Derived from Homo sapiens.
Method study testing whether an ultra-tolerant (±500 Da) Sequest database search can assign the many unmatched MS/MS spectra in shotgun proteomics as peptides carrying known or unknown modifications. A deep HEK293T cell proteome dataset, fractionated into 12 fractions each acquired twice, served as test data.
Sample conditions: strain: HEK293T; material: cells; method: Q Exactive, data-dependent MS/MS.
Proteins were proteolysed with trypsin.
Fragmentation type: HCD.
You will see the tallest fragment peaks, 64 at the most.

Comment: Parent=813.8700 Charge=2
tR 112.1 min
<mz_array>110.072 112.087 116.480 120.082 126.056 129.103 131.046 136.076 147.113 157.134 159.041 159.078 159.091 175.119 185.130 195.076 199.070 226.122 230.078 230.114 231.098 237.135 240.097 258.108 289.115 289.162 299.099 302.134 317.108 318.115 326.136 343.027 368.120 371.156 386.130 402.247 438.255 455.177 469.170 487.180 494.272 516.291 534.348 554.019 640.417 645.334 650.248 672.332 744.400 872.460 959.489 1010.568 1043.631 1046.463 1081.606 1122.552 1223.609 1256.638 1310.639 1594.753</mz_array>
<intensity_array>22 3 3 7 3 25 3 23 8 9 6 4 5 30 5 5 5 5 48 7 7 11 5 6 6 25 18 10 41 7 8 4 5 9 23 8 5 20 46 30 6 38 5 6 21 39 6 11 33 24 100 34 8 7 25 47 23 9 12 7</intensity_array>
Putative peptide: [+43.0058]-DASSTYSQVENLNR (0.99)
Modifications: carbamylation on the N-terminus
Molecular formula: C65H103N21O28
Monoisotopic mass: 1625.7281 Da
Measured neutral mass: 1625.725 Da
Labelled peaks: Imm-R-NH3 112.09, a1 131.05, Imm-Y 136.08, b1 159.04, internal-AS 159.08, y1 175.12, b2 230.08, a3 289.12, y2 289.16, b3-H2O 299.10, b3 317.11, b4-H2O 386.13, y3 402.25, b5-H2O 487.18, y4 516.29, y5 645.33, b6-H2O 650.25, y6 744.40, y7 872.46, y8 959.49, y9 1122.55, y10 1223.61, y11 1310.64